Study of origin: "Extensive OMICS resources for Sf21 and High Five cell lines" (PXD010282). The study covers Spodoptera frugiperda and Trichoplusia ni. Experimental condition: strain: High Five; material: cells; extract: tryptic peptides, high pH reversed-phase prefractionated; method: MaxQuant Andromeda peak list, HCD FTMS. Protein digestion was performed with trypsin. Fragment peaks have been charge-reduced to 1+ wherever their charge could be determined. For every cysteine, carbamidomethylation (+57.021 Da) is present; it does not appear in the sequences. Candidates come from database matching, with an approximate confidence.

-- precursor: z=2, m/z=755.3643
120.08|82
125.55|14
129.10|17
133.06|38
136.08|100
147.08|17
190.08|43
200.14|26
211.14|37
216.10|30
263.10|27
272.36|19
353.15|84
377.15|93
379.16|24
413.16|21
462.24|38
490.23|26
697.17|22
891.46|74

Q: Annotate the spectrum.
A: 133.06 (y1+) | 190.08 (y2+) | 353.15 (y3+) | 891.46 (y8+) | 263.10 (b2+) | 377.15 (b3+) | 490.23 (b4+) | 462.24 (a4+) | 211.14 (internal-PL) | 216.10 (internal-SQ) | 379.16 (internal-SQY) | 120.08 (imm(F)) | 136.08 (imm(Y))

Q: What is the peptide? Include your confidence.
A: FDNIEPLLSQYGN, probability 99%